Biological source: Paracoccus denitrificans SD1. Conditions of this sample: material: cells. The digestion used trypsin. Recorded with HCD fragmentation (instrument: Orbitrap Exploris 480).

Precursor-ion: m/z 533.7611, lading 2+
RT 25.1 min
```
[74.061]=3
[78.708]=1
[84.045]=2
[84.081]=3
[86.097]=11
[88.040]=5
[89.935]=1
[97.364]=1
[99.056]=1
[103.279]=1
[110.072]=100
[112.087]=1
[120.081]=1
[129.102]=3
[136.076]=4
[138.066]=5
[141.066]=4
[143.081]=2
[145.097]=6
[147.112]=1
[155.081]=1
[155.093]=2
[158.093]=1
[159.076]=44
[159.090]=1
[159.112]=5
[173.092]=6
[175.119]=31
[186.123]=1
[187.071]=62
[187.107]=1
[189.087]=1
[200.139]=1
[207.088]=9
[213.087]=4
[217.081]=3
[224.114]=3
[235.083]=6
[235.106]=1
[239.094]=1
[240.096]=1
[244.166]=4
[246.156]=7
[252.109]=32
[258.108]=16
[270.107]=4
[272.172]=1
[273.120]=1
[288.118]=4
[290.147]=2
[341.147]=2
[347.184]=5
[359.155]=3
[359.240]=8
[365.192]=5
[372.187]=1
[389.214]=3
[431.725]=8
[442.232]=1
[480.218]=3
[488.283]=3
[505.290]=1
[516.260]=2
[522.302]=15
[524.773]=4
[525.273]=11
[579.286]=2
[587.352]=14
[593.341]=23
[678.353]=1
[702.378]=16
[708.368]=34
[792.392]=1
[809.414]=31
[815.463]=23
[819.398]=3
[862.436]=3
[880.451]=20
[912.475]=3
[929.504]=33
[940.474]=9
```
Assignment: DAATDAYIAR, confident, 99%
Modified residues: none | Formula: C45H71N13O17 | Precursor error: -1.3 ppm | Source protein: 3'(2'),5'-bisphosphate nucleotidase CysQ (cysQ, A1B4E7) | Order not fixed by the main ion series: D1-A2
Interpreted peaks: imm. T (74.06), imm. L/I (86.10), a1 (88.04), imm. R-NH3 (112.09), imm. Y (136.08), internal-AA (143.08), internal-AT-CO (145.10), internal-AT-H2O (155.08), y1-NH3 (158.09), a2 (159.08), internal-AT (173.09), y1 (175.12), b2 (187.07), internal-TD-CO (189.09), internal-TD (217.08), internal-AY (235.11), b3-H2O (240.10), y2 (246.16), b3 (258.11), internal-ATD-H2O (270.11), internal-ATD (288.12), b4-H2O (341.15), b4 (359.16), y3 (359.24), y8-H2O 2+ (431.73), y4 (522.30), y5 (593.34), y6 (708.37), y7-NH3 (792.39), y7 (809.41), y8-H2O (862.44), y8 (880.45)
Likely co-fragmented peptide: HNIDVVVDR, 2+, precursor 533.79. Ions: b2 (252.11), y2 (290.15), b3 (365.19), y3 (389.21), b4 (480.22), y4 (488.28), b5 (579.29), y5 (587.35), b6 (678.35), y6 (702.38), y7 (815.46), y8 (929.50)